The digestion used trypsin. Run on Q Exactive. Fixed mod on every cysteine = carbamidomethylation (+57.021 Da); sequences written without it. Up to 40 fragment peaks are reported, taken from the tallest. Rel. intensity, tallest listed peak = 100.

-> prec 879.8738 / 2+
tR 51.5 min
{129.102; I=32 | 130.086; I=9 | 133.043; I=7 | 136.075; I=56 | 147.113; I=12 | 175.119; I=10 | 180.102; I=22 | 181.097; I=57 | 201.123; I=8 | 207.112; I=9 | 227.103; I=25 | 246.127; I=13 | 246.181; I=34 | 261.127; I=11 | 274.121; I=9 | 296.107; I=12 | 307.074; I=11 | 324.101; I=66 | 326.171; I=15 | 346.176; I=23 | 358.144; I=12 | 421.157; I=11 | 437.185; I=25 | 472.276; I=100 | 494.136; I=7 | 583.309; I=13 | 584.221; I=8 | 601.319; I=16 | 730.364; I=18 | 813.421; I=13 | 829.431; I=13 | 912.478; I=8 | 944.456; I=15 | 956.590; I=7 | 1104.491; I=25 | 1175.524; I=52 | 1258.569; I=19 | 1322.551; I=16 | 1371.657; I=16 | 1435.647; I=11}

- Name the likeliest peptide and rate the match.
  1. YCLM(+15.99)ACDVEEPEVK (confident, 99%)

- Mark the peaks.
  y1-H2O = 129.102 | y1-NH3 = 130.086 | imm. C(cam) = 133.043 | imm. Y = 136.075 | y1 = 147.113 | internal EP = 227.103 | internal CL-CO = 246.127 | y2 = 246.181 | internal LM(+15.99) = 261.127 | internal CL = 274.121 | a2 = 296.107 | b2 = 324.101 | internal PEV = 326.171 | internal CLM(+15.99) = 421.157 | b3 = 437.185 | y4 = 472.276 | internal M(+15.99)ACD = 494.136 | y5-H2O = 583.309 | b4 = 584.221 | y5 = 601.319 | y6 = 730.364 | y7 = 829.431 | y8 = 944.456 | y9 = 1104.491 | y10 = 1175.524 | y11-CH4SO = 1258.569 | y11 = 1322.551 | y12 = 1435.647

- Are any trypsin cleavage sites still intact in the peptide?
  There are none.

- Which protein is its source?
  Ras GTPase-activating-like protein IQGAP1 (DPMN_106592, A0A9D4K591), residues 1387 to 1400.

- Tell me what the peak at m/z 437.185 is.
  The peak at m/z 437.185 belongs to b3, i.e. the first 3 residues (YCL), charge 1+.

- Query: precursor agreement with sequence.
  theoretical_mz=879.8728; error=+1.1 ppm.